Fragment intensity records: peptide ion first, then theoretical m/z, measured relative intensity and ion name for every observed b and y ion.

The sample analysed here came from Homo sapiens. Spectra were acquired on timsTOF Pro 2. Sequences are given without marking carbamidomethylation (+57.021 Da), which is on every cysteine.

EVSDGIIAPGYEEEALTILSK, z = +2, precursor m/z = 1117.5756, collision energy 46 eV
347.229	613	y3
460.313	236	y4
488.199	386	b5
561.361	537	y5
601.283	999	b6
714.367	698	b7
745.482	189	y7
785.404	490	b8
1132.610	264	y10
1295.673	519	y11
1449.747	104	y13
1520.784	481	y14
1633.868	104	y15

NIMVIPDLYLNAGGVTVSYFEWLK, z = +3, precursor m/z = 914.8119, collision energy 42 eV
228.134	532	b2
359.175	999	b3
446.276	662	y3
458.243	673	b4
536.279	825	y8^2
571.327	239	b5
575.319	793	y4
722.387	510	y5
783.407	510	b7
885.451	239	y6
896.491	250	b8
972.483	250	y7
1059.554	271	b9
1071.551	337	y8
1143.096	532	y20^2
1172.599	271	y9
1172.638	348	b10
1271.667	228	y10
1328.688	532	y11
1385.710	576	y12
1414.740	489	b13
1570.790	673	y14

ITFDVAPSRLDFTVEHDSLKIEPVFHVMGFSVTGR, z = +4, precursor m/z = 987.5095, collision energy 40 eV
477.247	318	y9^2
519.289	318	y5
545.777	999	y10^2
619.311	575	y11^2
666.357	575	y6
717.372	833	y13^2
723.378	575	y7
781.893	772	y14^2
838.435	515	y15^2
854.419	863	y8
953.487	741	y9
972.479	605	b17^2
987.526	878	b9
1060.054	575	y19^2
1072.537	379	b19^2
1090.546	333	y10
1128.583	726	y20^2
1136.584	908	b20^2
1215.637	166	b11
1237.615	151	y11
1257.647	166	b22^2
1355.708	166	b24^2
1429.242	151	b25^2

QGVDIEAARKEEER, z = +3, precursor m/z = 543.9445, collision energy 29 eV
285.156	71	b3
304.162	184	y2
345.674	383	y5^2
433.204	149	y3
459.244	290	y7^2
494.762	730	y8^2
559.283	999	y9^2
615.826	751	y10^2
673.339	609	y11^2
690.342	305	y5
722.873	347	y12^2
751.384	290	y13^2
1345.671	78	y11

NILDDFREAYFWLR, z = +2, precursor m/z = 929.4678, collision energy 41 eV
474.282	999	y3
621.351	480	y4
784.414	999	y5
874.442	192	b7
984.494	941	y7
1074.521	538	b9
1384.653	711	b11
1683.817	577	b13

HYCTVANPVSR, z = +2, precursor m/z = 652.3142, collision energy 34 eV
301.130	999	b2
458.272	184	y4
461.160	312	b3
572.315	397	y5
643.352	361	y6
661.276	567	b5
732.313	177	b6
742.421	354	y7
843.468	617	y8
846.356	411	b7
1003.499	737	y9
1166.562	631	y10

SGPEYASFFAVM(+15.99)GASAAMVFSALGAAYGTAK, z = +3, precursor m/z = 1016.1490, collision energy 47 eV
371.156	359	b4
539.282	390	y5
681.357	156	y7
839.357	390	b8
986.425	999	b9
1009.531	671	y11
1255.668	156	y13